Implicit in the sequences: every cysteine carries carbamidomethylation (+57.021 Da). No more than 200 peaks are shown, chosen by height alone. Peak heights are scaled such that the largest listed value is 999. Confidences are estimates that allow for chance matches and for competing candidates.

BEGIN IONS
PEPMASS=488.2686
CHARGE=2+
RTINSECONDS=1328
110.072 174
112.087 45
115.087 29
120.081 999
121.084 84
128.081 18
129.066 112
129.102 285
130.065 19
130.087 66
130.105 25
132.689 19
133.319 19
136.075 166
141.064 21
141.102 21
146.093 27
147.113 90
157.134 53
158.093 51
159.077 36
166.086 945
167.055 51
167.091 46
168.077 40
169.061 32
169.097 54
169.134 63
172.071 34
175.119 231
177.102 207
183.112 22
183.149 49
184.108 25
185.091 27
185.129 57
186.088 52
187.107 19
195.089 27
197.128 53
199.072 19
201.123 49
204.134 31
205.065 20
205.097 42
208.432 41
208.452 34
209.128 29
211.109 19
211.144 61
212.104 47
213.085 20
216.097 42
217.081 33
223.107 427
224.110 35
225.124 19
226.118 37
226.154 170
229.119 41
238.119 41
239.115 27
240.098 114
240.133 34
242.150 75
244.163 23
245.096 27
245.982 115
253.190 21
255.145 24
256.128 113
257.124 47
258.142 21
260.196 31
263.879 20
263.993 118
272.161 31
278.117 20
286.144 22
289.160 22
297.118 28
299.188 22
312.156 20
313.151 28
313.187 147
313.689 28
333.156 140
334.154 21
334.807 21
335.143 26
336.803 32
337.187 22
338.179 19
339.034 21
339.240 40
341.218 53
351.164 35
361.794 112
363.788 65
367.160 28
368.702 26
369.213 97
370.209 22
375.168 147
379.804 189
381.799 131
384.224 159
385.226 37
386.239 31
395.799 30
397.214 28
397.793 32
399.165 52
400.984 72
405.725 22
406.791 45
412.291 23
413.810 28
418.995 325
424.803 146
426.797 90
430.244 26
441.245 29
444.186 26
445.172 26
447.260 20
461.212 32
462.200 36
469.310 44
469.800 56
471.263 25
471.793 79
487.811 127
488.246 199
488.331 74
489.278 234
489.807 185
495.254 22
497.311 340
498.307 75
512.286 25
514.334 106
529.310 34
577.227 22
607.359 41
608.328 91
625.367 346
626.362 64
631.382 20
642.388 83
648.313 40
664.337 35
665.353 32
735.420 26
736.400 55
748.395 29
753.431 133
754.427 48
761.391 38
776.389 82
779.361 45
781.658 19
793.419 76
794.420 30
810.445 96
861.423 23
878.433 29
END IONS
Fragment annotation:
166.09	y1 +F
223.11	y2 +G
351.16	y3 +Q
226.15	b2 +KP
313.19	b3 +S
384.22	b4 +A
497.31	b5 +L
625.37	b6 +Q
753.43	b7 +Q
810.45	b8 +G
405.73	b8++
205.10	y2-H2O
333.16	y3-H2O
461.21	y4-H2O
462.20	y4-NH3
209.13	b2-NH3
607.36	b6-H2O
735.42	b7-H2O
736.40	b7-NH3
368.70	b7-NH3++
793.42	b8-NH3
397.21	b8-NH3++
469.31	a5
141.06	internal SA-H2O
157.13	internal AL-CO
158.09	internal QG-CO
159.08	internal SA
185.09	internal PS
185.13	internal AL
186.09	internal QG
238.12	internal PSA-H2O
242.15	internal LQ
256.13	internal PSA
257.12	internal QQ
272.16	internal SAL
369.21	internal PSAL
370.21	internal LQQ
441.25	internal ALQQ
120.08	immonium F
121.08	immonium F isotope
167.09	y1 isotope
224.11	y2 isotope
385.23	b4 isotope
794.42	b8-NH3 isotope
ID: KPSALQQGF
Assignment confidence: secure, 99%
Calculated mass: 974.5185 Da
Share of listed intensity explained: 43%
Bonds covered: 7 of 8
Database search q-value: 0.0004
Precursor neutral mass: 974.523 Da

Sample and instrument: Protease for the digest: trypsin. Spectra were acquired by HCD fragmentation; the instrument was Q Exactive.